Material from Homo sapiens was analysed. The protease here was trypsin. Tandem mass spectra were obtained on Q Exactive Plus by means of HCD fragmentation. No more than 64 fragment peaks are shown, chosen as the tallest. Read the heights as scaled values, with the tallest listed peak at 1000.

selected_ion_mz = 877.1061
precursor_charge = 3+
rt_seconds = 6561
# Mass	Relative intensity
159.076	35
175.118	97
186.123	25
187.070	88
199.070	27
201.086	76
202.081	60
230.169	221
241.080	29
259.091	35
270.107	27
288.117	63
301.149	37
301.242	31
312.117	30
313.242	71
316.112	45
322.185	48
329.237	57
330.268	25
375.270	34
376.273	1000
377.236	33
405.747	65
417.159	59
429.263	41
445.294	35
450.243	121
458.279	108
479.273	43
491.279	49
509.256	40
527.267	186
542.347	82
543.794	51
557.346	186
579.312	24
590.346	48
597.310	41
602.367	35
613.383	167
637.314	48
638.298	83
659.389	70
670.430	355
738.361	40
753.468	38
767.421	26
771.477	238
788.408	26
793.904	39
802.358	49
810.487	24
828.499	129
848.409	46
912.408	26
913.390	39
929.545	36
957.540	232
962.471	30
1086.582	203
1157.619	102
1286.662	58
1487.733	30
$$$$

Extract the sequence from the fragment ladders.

Precursor at m/z 877.1061 and 3+, hence neutral mass 2628.296 Da.

The y-ion series, read from the C-terminus, with a start of 19.018 (water plus a proton):
y1 376.273: +357.255 = K(+229.16)
y2 527.267: +150.994 = C(+47.98)
y4 802.358: +275.091 = a gap that fits M(+15.99) + Q (order open)
The last y ion falls 1826.95 short of MH+, which corresponds to a gap, left open

b ions, from the N-terminus, starting at a proton (1.007):
b1 329.237: +328.230 = V with the terminal +229.16
b2 458.279: +129.042 = E
b3 557.346: +99.067 = V
b4 670.430: +113.084 = L/I
b5 771.477: +101.047 = T
b6 828.499: +57.022 = G
b7 957.540: +129.041 = E
b8 1086.582: +129.042 = E
b9 1157.619: +71.037 = A
b10 1286.662: +129.043 = E
b12 1487.733: +201.071 = a gap that fits N + S (order open)

Across the two ladders, b 1487.733 to the complement of y 802.358: 340.22 = a gap, left open

Putting the steps together: (tmt)-VEVLTGEEAE[gap 201.071][gap 340.22][gap 275.091]C(triox)K(tmt). This is not a full sequence. Any L could be I.

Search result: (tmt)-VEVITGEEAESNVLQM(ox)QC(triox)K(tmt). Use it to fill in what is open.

SN accounts for the 201.071 gap (calc. 201.075).
VLQ accounts for the 340.22 gap (calc. 340.211).
M(ox)Q accounts for the 275.091 gap (calc. 275.094).
The whole peptide comes to 2628.303 Da, against 2628.296 measured.

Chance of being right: 90%
Labelled peaks: 159.076 (int TG) | 187.070 (int GE) | 201.086 (int EA) | 202.081 (int SN) | 230.169 (intact tag) | 241.080 (int EE-H2O) | 259.091 (int EE) | 270.107 (int TGE-H2O) | 288.117 (int TGE) | 301.149 (int SNV) | 301.242 (a1) | 316.112 (int GEE) | 329.237 (b1) | 376.273 (y1) | 417.159 (int TGEE) | 458.279 (b2) | 509.256 (y2-H2O) | 527.267 (y2) | 557.346 (b3) | 637.314 (y3-H2O) | 638.298 (y3-NH3) | 670.430 (b4) | 738.361 (y4-CH4SO) | 753.468 (b5-H2O) | 771.477 (b5) | 802.358 (y4) | 810.487 (b6-H2O) | 828.499 (b6) | 913.390 (y5-NH3) | 929.545 (a7) | 957.540 (b7) | 1086.582 (b8) | 1157.619 (b9) | 1286.662 (b10) | 1487.733 (b12)